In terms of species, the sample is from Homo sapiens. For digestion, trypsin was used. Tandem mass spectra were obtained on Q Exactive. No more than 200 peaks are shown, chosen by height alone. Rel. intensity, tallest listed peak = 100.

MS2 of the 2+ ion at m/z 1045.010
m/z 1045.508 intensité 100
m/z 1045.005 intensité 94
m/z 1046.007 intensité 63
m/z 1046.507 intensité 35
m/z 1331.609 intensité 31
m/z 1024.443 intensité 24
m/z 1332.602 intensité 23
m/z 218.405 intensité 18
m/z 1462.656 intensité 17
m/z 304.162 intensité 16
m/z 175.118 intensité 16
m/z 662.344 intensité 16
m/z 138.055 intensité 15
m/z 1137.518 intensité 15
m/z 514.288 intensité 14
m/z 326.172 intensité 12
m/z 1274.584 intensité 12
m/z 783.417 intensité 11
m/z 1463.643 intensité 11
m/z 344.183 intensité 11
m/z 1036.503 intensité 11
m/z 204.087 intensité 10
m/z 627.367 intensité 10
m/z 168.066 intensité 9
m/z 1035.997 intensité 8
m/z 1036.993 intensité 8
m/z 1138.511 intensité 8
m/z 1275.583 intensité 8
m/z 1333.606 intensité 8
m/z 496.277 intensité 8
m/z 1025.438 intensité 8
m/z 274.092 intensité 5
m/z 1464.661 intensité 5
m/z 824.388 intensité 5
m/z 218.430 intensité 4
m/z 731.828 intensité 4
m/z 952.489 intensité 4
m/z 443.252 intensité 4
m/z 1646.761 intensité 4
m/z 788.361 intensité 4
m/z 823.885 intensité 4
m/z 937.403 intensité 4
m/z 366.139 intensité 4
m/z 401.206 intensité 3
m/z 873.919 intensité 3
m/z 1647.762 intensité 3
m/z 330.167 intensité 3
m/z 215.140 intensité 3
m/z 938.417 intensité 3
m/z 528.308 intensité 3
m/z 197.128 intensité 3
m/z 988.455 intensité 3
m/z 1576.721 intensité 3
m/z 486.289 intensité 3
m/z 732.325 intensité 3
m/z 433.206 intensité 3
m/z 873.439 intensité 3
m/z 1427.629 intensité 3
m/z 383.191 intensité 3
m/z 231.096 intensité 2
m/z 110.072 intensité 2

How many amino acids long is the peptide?
It contains 18 residues.

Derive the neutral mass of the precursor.
The neutral mass is 2088.005 Da, from (m/z − 1.00728) × 2.

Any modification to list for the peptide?
Yes, the following: carbamidomethylation on C12.

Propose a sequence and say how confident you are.
ITEVALMGHLSC[+57.0215]DTKEER
Probability correct: 99%

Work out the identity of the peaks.
110.072,imm H
175.118,y1
197.128,b2-H2O
215.140,b2
231.096,TE internal
304.162,y2
326.172,b3-H2O
330.167,TEV internal
344.183,b3
401.206,TEVA internal
433.206,y3
443.252,b4
486.289,a5
496.277,b5-H2O
514.288,b5
627.367,b6
662.344,y5
731.828,y12++
732.325,y12++ M+1
788.361,y13++
823.885,y14++
824.388,y14++ M+1
937.403,y7
952.489,b9
988.455,y17++
1024.443,y8
1025.438,y8 M+1
1035.997,parent-H2O++
1036.503,parent-H2O++ M+1
1045.005,parent++
1045.508,parent++ M+1
1046.007,parent++ M+2
1046.507,parent++ M+3
1137.518,y9
1274.584,y10
1275.583,y10 M+1
1331.609,y11
1332.602,y11 M+1
1333.606,y11 M+2
1462.656,y12
1646.761,y14
1647.762,y14 M+1